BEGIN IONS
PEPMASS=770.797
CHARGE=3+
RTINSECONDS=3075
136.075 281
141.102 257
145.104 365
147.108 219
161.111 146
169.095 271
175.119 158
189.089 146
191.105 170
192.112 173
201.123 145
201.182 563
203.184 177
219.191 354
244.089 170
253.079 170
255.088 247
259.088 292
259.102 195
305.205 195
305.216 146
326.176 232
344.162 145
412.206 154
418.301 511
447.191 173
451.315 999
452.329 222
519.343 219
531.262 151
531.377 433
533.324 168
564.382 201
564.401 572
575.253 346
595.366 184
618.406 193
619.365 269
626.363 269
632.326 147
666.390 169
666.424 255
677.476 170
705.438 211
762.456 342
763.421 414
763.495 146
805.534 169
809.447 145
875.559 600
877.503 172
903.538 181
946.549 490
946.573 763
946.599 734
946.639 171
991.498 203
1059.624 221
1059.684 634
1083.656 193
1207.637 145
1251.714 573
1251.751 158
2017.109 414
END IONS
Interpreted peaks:
| m/z | ion |
|---|---|
| 451.315 | y1 +K(+304.21) |
| 564.401 | y2 +L |
| 677.476 | y3 +L |
| 805.534 | y4 +Q |
| 1083.656 | y6 +YD |
| 1251.714 | y8 +PA |
| 626.363 | y8²⁺ |
| 418.301 | b1 +(+304.21)-L |
| 531.377 | b2 +L |
| 618.406 | b3 +S |
| 705.438 | b4 +S |
| 762.456 | b5 +G |
| 875.559 | b6 +L |
| 946.599 | b7 +A |
| 1059.684 | b8 +I |
| 903.538 | y5-NH3 |
| 533.324 | y6-H2O²⁺ |
| 136.075 | Y immonium |
First choice: (+304.21)-LLSSGLAIPAYDQLLK(+304.21)
Chance of being right: 99%
Runners-up: nothing close
Mods: an iTRAQ 8-plex tag on the N-terminus and an iTRAQ 8-plex tag on K16 | Chemical formula: C93[13C]14H180N24[15N]2O29 | Calculated mass: 2309.3820 Da | Intensity explained: 40% | Cleavages seen: 13 of 15 | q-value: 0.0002 | Neutral mass: 2309.369 Da | Order not shown by the fragments: P9-A10, Y11-D12

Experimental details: organism=Arachis hypogaea. The sample: run type: fraction series; material: shell; extract: high-pH reversed-phase peptide fraction; itraq channels: mixed treatment conditions. The digesting enzyme was trypsin. Acquisition instrument: TripleTOF 5600.